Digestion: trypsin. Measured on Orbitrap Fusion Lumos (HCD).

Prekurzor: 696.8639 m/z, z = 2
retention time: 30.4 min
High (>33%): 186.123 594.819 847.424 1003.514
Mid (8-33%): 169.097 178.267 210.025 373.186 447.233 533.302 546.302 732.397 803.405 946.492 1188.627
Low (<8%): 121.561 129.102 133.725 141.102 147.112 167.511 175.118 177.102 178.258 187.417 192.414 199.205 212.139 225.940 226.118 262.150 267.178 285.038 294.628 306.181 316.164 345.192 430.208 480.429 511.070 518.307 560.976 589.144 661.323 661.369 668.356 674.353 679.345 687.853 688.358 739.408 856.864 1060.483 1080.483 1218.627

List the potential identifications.
GFK(+57.02)GVDAQGTLSR, 90%

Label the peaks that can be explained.
m/z 175.118: y1
m/z 177.102: a2
m/z 262.150: y2
m/z 373.186: b3-NH3
m/z 430.208: b4-NH3
m/z 447.233: b4
m/z 518.307: a5
m/z 533.302: y5
m/z 546.302: b5
m/z 594.819: y11²⁺
m/z 661.323: b6
m/z 668.356: y12²⁺
m/z 687.853: precursor-H2O²⁺
m/z 688.358: precursor-H2O²⁺ iso1
m/z 732.397: y7
m/z 847.424: y8
m/z 946.492: y9
m/z 1003.514: y10
m/z 1188.627: y11

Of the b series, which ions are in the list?
b4, b5 and b6.

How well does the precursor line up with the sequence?
Error -1.8 ppm vs. calculated m/z 696.8651.

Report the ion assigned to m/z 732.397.
The peak at m/z 732.397 is the ion y7, which here means the last 7 residues (AQGTLSR), charge 1+.

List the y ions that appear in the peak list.
y1, y2, y5, y7, y8, y9, y10, y11 and y12.